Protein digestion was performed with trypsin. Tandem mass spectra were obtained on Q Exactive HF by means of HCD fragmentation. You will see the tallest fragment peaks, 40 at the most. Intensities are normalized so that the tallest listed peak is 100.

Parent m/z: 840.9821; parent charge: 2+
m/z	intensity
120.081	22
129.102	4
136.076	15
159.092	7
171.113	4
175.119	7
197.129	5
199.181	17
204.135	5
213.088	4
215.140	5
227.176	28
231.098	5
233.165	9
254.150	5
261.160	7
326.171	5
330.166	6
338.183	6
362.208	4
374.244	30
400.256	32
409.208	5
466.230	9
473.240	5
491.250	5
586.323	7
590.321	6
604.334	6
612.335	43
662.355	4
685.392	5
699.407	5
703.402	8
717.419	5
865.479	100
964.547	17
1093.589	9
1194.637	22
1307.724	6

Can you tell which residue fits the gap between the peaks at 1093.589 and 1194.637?
A residue mass of 101.048, that of threonine (T), matches the observed gap of 101.048.

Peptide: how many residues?
A total of 16 residues.

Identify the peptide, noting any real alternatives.
LIFITEVPGVPDPVGK (0.99)

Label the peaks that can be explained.
204.14,y2
400.26,y4
612.34,y6
865.48,y9
964.55,y10
1093.59,y11
1194.64,y12
1307.72,y13
227.18,b2
374.24,b3
717.42,b6
129.10,y1-18
699.41,b6-18
199.18,a2
197.13,int VP
213.09,int PD
215.14,int IT
231.10,int TE
233.17,int IF-28
254.15,int VPG
261.16,int IF
326.17,int EVP
330.17,int TEV
362.21,int FIT
409.21,int VPDP
466.23,int PGVPD
491.25,int FITE
120.08,imm F

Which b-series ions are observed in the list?
b2, b3 and b6.

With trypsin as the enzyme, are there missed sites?
Zero.

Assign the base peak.
m/z 865.479 = y9; the last 9 residues (PGVPDPVGK), charge 1+.